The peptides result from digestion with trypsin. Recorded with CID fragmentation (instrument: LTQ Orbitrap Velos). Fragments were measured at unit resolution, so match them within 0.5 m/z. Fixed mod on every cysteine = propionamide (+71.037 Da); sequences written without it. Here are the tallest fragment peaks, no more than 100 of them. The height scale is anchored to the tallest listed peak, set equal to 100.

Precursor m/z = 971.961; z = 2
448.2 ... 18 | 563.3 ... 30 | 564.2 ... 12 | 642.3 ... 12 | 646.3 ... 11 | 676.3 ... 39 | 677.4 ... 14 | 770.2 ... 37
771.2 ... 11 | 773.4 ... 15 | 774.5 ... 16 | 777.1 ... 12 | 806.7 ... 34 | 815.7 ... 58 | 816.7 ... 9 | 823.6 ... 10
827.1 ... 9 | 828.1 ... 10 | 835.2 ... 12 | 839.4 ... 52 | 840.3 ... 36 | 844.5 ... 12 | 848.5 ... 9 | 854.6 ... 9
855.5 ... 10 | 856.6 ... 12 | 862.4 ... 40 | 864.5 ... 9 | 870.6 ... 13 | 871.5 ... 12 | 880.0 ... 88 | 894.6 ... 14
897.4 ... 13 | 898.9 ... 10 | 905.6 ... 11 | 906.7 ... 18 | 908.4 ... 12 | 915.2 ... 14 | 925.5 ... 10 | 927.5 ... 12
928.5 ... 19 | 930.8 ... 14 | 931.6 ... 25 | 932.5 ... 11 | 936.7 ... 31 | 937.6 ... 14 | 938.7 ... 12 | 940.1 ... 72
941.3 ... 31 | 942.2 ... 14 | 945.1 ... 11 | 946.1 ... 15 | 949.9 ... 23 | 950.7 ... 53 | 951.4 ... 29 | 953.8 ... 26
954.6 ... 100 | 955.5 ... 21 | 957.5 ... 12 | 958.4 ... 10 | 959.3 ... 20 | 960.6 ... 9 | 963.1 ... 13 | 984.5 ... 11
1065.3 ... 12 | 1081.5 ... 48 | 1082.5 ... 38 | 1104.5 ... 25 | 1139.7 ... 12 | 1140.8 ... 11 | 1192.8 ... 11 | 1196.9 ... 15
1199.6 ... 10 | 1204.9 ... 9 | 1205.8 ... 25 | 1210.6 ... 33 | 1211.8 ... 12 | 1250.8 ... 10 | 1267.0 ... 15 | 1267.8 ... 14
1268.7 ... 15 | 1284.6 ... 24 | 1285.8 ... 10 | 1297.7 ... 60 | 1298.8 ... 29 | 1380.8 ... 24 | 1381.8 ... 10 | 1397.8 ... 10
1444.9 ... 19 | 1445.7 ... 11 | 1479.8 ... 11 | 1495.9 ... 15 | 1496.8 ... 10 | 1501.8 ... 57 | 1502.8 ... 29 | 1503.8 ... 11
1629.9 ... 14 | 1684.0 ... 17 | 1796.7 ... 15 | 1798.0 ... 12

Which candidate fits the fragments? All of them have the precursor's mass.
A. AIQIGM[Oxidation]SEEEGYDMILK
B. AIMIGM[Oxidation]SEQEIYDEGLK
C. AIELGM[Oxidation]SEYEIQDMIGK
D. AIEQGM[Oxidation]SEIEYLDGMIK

Choice D, AIEQGM[Oxidation]SEIEYLDGMIK. Tally of matched b and y ions: 7 for A, 4 for B, 10 for C and 21 for D.

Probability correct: 99%
Ions assigned:
m/z 448.2: y4
m/z 563.3: y5
m/z 564.2: y5 isotope
m/z 646.3: b6
m/z 676.3: y6
m/z 677.4: y6 isotope
m/z 815.7: y14^2+
m/z 839.4: y7
m/z 840.3: y7 isotope
m/z 862.4: b8
m/z 880.0: y15^2+
m/z 936.7: y16^2+
m/z 957.5: b9-H2O
m/z 963.1: prec-H2O^2+
m/z 1081.5: y9
m/z 1082.5: y9 isotope
m/z 1104.5: b10
m/z 1210.6: y10
m/z 1297.7: y11
m/z 1298.8: y11 isotope
m/z 1380.8: b12
m/z 1381.8: b12 isotope
m/z 1501.8: y13
m/z 1502.8: y13 isotope
m/z 1629.9: y14
m/z 1796.7: b16